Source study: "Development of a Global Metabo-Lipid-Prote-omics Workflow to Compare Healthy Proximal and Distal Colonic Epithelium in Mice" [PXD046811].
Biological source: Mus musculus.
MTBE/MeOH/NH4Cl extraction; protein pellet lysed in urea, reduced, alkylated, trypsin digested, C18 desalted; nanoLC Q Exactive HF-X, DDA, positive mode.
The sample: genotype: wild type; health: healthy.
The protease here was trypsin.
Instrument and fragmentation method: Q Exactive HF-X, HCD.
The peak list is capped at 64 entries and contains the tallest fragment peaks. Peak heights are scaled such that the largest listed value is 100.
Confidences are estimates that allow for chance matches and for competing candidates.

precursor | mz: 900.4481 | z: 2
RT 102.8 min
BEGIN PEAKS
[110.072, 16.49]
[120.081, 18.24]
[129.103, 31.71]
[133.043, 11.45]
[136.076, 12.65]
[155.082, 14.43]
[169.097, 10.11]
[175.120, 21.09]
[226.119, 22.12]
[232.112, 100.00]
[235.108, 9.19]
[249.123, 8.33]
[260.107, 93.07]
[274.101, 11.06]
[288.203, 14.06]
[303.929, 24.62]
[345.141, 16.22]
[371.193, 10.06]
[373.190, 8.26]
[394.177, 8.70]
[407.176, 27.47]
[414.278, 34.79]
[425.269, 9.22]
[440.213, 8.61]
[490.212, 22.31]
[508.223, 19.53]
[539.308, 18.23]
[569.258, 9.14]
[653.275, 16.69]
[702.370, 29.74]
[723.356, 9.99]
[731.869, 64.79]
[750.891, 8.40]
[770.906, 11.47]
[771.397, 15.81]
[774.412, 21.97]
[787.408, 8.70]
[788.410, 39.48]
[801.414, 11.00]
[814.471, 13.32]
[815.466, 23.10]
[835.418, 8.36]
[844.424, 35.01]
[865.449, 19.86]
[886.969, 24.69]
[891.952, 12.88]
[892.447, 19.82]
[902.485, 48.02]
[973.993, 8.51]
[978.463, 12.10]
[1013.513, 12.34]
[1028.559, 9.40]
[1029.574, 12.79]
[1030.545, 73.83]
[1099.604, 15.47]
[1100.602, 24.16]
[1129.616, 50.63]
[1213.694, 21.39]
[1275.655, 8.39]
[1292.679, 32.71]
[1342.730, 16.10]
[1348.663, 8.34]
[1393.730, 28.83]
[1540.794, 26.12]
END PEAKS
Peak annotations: 175.120 = y(1) +R, 288.203 = y(2) +L, 425.269 = y(3) +H, 539.308 = y(4) +N, 702.370 = y(5) +Y, 902.485 = y(7) +SL, 1030.545 = y(8) +Q, 1129.616 = y(9) +V, 1292.679 = y(10) +Y, 1393.730 = y(11) +T, 1540.794 = y(12) +F, 770.906 = y(12)++, 260.107 = b(2) +C(+57.02)V, 407.176 = b(3) +F, 508.223 = b(4) +T, 1013.513 = y(8)-NH3, 1275.655 = y(10)-NH3, 490.212 = b(4)-H2O, 653.275 = b(5)-H2O, 133.043 = a(1), 232.112 = a(2), 249.123 = internal FT, 110.072 = immonium H, 120.081 = immonium F, 136.076 = immonium Y
Call: C(+57.02)VFTYVQSLYNHLR
Probability: 99%
Could also be: none in contention
PTMs: carbamidomethylation on C1; Calculated mass: 1798.8825 Da; Precursor mass error: -0.5 ppm; Share of listed intensity explained: 52%; Cleavages seen: 11 of 13; Residues the ladder does not order: C1-V2, S8-L9